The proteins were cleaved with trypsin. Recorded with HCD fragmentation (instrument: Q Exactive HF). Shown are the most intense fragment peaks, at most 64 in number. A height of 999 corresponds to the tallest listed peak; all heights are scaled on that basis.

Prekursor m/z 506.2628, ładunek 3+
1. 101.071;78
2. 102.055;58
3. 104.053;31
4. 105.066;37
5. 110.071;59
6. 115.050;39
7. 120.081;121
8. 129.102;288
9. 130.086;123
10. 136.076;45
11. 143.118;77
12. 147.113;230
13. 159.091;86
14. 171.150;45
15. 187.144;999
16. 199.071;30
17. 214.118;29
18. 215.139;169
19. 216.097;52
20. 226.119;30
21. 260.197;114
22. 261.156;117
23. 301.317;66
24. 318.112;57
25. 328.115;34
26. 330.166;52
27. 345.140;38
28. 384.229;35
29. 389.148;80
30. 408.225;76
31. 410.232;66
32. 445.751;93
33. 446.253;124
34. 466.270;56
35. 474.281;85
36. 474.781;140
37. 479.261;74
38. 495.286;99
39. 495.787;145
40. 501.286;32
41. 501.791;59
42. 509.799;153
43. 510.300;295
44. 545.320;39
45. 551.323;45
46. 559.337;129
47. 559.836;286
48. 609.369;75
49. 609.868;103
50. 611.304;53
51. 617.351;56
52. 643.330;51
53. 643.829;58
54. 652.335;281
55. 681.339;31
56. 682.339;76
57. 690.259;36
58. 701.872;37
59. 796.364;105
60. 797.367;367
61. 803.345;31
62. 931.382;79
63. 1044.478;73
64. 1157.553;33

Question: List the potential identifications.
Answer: GGVWRNTEDEILK
Assignment confidence: near certain, 99%
Other possibilities: nothing close

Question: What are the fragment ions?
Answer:
* 102.055 = immonium E
* 115.050 = b2
* 129.102 = y1-H2O
* 130.086 = y1-NH3
* 147.113 = y1
* 159.091 = immonium W
* 187.144 = y3 2+
* 214.118 = b3
* 260.197 = y2
* 345.140 = int(NTE)
* 617.351 = y5
* 643.330 = y10-H2O 2+
* 643.829 = y10-H2O 2+ 13C
* 652.335 = y10 2+
* 701.872 = y11 2+
Likely co-fragmented peptide: TLDAMAFNK (2+), giving b2 215.139, y2 261.156, b3 330.166, y3 408.225, y4 479.261, y6 681.339, y7 796.364